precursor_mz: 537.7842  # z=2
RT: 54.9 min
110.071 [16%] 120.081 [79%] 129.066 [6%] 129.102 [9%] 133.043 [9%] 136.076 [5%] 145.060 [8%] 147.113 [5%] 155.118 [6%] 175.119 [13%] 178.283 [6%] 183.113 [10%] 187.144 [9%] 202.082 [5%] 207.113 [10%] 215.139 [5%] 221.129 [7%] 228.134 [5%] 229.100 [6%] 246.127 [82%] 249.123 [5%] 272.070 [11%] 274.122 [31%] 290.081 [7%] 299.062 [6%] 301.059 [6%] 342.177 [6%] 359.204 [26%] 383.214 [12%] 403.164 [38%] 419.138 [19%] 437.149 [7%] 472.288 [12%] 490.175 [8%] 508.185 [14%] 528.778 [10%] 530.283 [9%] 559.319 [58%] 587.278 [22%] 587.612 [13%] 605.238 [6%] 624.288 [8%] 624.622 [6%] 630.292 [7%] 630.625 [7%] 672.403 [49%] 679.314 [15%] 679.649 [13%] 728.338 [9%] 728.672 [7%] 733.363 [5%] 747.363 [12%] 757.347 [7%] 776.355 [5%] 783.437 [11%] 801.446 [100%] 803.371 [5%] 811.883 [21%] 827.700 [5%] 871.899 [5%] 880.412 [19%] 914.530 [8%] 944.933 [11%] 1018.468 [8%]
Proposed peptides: {"C[Carbamidomethyl]LELSLPSR": 0.99}
Mods: carbamidomethylation on C1; Formula: C45H79N13O15S; Monoisotopic mass: 1073.5539 Da; Precursor error: -0.1 ppm; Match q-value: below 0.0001; Observed mass: 1073.554 Da
Identified fragments:
a1	133.043
y1	175.119
y4-NH3²⁺	228.134
a2	246.127
b2	274.122
y3-NH3	342.177
y3	359.204
b3	403.164
y4	472.288
precursor-H2O²⁺	528.778
y5	559.319
y6	672.403
y7-H2O	783.437
y7	801.446
y8	914.530

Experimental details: Species of origin: Homo sapiens. Recorded for this sample: strain: U2OS; material: cells; genotype: overexpression of TMEM55B-GFP; extract: GFP immunoprecipitation, gel bands. Digestion enzyme: trypsin. The measurements used Orbitrap Fusion Lumos as the mass spectrometer and HCD for fragmentation.